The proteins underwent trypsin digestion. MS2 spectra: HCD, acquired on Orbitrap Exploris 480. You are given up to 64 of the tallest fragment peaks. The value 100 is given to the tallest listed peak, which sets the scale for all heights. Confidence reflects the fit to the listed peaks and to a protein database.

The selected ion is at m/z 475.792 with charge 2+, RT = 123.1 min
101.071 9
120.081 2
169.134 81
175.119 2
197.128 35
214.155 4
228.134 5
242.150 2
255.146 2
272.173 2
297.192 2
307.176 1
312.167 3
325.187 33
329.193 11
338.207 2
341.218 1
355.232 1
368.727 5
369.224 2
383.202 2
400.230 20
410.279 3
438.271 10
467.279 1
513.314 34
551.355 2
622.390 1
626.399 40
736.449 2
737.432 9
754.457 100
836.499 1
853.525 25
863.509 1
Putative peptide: PVQIIAGPR
Confidence: 0.99
Matched intensity: 97%
Measured neutral mass: 949.569 Da
Peptide ends: one end was not made by the enzyme
Marked peaks: y7 (754.457), a2 (169.134), y6 (626.399), b2 (197.128), y5 (513.314), b3 (325.187), y8 (853.525), y4 (400.230), y3 (329.193), b4 (438.271), y7-NH3 (737.432), Imm-Q (101.071), int(VQ) (228.134), int(QI-CO) (214.155), a4 (410.279), y3-NH3 (312.167), int(QI) (242.150), y2-NH3 (255.146), y4-NH3 (383.202), y2 (272.173), b5 (551.355), y1 (175.119), a3 (297.192), b3-H2O (307.176), precursor-NH3++ (467.279), int(VQI) (341.218), b6 (622.390), y8-NH3 (836.499), int(QII) (355.232)